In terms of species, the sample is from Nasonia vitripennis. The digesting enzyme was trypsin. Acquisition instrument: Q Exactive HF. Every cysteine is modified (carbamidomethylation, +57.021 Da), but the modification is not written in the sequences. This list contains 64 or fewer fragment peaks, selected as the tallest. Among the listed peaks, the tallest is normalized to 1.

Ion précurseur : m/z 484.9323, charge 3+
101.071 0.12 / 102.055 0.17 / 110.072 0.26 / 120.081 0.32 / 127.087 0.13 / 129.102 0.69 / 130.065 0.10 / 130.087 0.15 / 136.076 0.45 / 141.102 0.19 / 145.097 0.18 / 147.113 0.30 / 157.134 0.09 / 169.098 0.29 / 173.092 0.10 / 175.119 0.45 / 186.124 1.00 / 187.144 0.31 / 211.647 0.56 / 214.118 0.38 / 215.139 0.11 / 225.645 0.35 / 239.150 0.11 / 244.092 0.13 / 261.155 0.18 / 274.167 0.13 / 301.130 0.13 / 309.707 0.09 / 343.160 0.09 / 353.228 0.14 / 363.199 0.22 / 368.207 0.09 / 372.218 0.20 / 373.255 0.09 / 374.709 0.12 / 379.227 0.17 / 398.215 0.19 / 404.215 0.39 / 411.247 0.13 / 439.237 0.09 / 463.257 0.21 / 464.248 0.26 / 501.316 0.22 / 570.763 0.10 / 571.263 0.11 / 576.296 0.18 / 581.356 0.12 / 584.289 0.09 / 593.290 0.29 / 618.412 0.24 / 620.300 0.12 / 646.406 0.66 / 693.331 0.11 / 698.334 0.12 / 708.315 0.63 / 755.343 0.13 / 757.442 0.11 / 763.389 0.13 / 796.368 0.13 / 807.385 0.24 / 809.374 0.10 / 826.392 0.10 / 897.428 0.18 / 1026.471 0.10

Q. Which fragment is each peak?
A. {"102.06": "imm(E)", "175.12": "y1", "225.65": "b4(2+)", "239.15": "b2-17", "353.23": "b3", "363.20": "y3", "464.25": "y4", "593.29": "y5", "618.41": "a6", "646.41": "b6", "708.32": "y6", "807.39": "y7"}

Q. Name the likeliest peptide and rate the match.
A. {"VRPPPVVDETSTR": "firm"}
Apparently also in the isolation window: NVVNEAQNWHNK, charge 3, m/z 484.91; its peaks: y1 147.11, b2 214.12, y2 261.16, y3 398.22, y5 698.33, y6 826.39, y7 897.43, y8 1026.47